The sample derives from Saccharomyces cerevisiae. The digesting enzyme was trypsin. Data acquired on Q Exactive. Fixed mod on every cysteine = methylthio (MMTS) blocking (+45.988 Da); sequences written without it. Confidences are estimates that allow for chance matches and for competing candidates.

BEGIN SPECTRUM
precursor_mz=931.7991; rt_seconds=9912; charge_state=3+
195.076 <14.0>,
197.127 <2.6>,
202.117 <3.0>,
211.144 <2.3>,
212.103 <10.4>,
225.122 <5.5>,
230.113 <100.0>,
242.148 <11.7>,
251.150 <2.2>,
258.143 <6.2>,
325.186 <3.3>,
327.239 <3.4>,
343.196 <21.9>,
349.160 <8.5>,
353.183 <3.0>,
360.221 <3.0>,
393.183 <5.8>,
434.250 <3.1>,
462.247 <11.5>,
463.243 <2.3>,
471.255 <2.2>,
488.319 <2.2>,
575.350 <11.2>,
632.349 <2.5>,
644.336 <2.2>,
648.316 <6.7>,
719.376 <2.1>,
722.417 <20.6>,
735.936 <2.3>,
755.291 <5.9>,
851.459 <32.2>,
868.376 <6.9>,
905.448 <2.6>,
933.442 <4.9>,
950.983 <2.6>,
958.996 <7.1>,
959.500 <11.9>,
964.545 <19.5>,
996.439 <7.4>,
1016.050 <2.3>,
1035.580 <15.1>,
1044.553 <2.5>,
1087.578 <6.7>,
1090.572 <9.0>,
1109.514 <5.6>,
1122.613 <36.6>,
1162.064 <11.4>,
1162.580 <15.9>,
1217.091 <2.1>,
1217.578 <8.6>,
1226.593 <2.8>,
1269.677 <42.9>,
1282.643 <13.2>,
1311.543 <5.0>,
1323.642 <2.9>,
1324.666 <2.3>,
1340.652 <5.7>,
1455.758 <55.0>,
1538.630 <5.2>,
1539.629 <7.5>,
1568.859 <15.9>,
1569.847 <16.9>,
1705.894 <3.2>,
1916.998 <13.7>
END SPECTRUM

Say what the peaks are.
y4 at 488.319 | y5 at 575.350 | y6 at 722.417 | y7 at 851.459 | y8 at 964.545 | y9 at 1035.580 | y10 at 1122.613 | y11 at 1269.677 | y12 at 1455.758 | y14 at 1705.894 | y16 at 1916.998 | y16++ at 958.996 | y19++ at 1087.578 | y20++ at 1162.064 | y22++ at 1282.643 | b2 at 230.113 | b3 at 343.196 | b4 at 471.255 | y12-H2O++ at 719.376 | y21-H2O++ at 1217.091 | y21-NH3++ at 1217.578 | b2-H2O at 212.103 | b3-H2O at 325.186 | a2 at 202.117 | internal LP at 211.144 | internal QL at 242.148 | internal HL at 251.150 | internal SGL at 258.143 | internal PNH at 349.160 | internal LPNH at 462.247 | y16++ iso1 at 959.500

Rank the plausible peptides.
TQLQCSGLPNHLWFSAIEFSTIVR [very high, 99%]

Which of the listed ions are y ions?
y4, y5, y6, y7, y8, y9, y10, y11, y12, y14, y16, y19, y20 and y22.

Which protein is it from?
Transposon Ty1-BL Gag-Pol polyprotein (TY1B-BL, Q12490), residues 784 to 807; it is shared, with other genes numbering 31.

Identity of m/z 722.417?
The identity of the m/z 722.417 peak is y6: the last 6 residues (FSTIVR), charge 1+.

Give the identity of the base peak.
At m/z 230.113 the ion is b2, which denotes the first 2 residues (TQ), charge 1+.